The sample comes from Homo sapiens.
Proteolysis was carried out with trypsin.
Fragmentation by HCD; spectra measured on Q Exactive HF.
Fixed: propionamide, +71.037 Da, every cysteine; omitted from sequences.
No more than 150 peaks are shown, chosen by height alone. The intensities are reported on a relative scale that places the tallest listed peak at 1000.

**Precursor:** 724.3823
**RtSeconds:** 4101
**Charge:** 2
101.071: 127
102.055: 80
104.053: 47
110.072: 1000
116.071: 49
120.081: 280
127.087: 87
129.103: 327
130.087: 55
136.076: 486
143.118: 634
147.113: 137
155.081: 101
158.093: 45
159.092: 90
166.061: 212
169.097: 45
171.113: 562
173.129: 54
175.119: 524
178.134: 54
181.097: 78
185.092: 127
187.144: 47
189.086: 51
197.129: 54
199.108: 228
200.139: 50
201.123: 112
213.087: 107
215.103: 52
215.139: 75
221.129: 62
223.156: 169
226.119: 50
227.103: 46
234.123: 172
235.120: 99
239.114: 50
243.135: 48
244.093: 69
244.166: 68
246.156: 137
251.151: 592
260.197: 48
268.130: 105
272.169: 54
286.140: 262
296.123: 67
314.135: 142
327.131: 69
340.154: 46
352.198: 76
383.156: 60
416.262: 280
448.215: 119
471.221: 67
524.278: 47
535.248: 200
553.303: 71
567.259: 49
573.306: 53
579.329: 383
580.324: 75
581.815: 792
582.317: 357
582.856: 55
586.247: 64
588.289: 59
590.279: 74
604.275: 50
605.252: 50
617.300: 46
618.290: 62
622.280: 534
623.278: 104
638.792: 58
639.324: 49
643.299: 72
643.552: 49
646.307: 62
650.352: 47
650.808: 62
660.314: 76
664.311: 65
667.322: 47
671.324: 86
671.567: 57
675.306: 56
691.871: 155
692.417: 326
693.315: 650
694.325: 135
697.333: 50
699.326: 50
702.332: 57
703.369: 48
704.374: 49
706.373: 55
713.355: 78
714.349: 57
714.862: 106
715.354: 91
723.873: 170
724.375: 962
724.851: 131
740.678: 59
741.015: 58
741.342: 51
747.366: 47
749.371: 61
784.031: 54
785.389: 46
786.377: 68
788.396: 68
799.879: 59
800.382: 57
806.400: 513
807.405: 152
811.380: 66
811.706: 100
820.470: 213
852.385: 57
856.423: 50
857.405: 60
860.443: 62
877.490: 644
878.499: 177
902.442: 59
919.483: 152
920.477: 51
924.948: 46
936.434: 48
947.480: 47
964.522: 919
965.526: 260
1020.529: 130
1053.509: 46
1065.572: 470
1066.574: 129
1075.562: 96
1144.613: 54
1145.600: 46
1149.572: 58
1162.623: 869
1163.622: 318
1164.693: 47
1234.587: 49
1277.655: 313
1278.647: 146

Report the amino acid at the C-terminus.
R (arginine).

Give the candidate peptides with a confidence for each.
AVDPTSGQLYGLAR - 0.99

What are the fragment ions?
175.119 is y_1; 246.156 is y_2; 416.262 is y_4; 579.329 is y_5; 692.417 is y_6; 820.470 is y_7; 877.490 is y_8; 964.522 is y_9; 1065.572 is y_10; 1162.623 is y_11; 581.815 is y_11(2+); 1277.655 is y_12; 639.324 is y_12(2+); 171.113 is b_2; 286.140 is b_3; 158.093 is y_1-NH3; 1144.613 is y_11-H2O; 1145.600 is y_11-NH3; 573.306 is y_11-NH3(2+); 268.130 is b_3-H2O; 143.118 is a_2; 181.097 is internal PT-H2O; 185.092 is internal DP-CO; 189.086 is internal TS; 199.108 is internal PT; 213.087 is internal DP; 215.103 is internal VD; 296.123 is internal DPT-H2O; 314.135 is internal DPT; 471.221 is internal PTSGQ; 101.071 is immonium Q; 136.076 is immonium Y; 582.317 is y_11(2+) 13C; 878.499 is y_8 13C; 965.526 is y_9 13C; 1066.574 is y_10 13C; 1163.622 is y_11 13C

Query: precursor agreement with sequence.
Theory gives m/z 724.3806; the error is then +2.3 ppm.

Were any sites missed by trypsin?
None present.

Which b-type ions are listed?
b2 and b3.